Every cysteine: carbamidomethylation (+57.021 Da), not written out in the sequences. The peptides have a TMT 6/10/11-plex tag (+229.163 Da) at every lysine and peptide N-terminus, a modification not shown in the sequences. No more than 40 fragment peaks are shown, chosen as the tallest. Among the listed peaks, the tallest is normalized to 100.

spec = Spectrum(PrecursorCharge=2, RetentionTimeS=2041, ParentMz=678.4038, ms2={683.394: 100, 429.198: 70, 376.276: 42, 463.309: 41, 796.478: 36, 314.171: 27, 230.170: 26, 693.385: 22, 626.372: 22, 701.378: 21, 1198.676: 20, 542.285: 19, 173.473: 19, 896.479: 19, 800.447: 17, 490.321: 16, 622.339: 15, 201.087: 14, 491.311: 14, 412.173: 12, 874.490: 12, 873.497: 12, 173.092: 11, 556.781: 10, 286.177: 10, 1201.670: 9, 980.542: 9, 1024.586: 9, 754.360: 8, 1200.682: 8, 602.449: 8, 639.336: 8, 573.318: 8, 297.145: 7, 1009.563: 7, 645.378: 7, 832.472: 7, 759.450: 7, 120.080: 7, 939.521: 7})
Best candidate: FFDDLLK (85%)
Modified residues: only the fixed ones; Molecular formula: C60[13C]8H104N10[15N]2O16; Mass error: +2.1 ppm; Explained intensity: 14%; Cleavages seen: 3 of 6; Protein: MIF4G domain-containing protein (CHLRE_12g524100v5, A0A2K3D496); Location: 142-148; Residues the ladder does not order: F1-D3
Identified fragments: 376.276 = y1 +K | 602.449 = y3 +LL | 639.336 = b3 +FFD | 754.360 = b4 +D | 980.542 = b6 +LL | 120.080 = immonium F | 230.170 = cleaved tag

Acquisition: Sampled organism(s): Chlamydomonas reinhardtii. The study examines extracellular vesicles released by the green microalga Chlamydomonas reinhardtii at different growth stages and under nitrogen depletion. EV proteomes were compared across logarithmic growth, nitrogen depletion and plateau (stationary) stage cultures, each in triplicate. Recorded for this sample: material: extracellular vesicles from culture medium. The proteins had been digested by trypsin. Setup: Orbitrap Fusion, HCD.